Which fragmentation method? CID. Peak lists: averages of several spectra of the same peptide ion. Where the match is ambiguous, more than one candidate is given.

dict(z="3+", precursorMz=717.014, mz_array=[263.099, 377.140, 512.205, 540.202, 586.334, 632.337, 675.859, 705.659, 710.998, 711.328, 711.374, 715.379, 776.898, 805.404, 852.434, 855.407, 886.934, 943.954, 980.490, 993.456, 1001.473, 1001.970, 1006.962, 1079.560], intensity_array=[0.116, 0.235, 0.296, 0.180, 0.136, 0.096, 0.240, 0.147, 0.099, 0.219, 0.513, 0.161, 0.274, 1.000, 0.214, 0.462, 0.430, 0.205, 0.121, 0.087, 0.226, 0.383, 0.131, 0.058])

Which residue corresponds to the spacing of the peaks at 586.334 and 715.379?
The distance between the peaks is 129.045, which fits the residue mass of glutamate (E), 129.043.

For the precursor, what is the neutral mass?
With 1.00728 as the proton mass, (m/z − 1.00728) × 3 = 2148.020 Da.

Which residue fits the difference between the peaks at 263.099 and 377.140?
Here the gap is 114.041, a match for asparagine (N) with its residue mass of 114.043.

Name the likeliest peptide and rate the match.
FN(deam)NYGMASALVQHEWRPK
Assignment confidence: 98%
Other contenders: n/a

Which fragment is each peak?
  586.334 y(4)+
  715.379 y(5)+
  852.434 y(6)+
  980.490 y(7)+
  1079.560 y(8)+
  632.337 y(10)++
  675.859 y(11)++
  711.374 y(12)++
  776.898 y(13)++
  805.404 y(14)++
  886.934 y(15)++
  943.954 y(16)++
  1001.473 y(17)++
  263.099 b(2)+
  377.140 b(3)+
  540.202 b(4)+
  512.205 a(4)+
  710.998 prec-H2O+++
  711.328 prec-NH3+++
  1001.970 y(17)++ iso1

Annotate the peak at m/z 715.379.
The identity of the m/z 715.379 peak is y(5)+: the last 5 residues (EWRPK), charge 1+.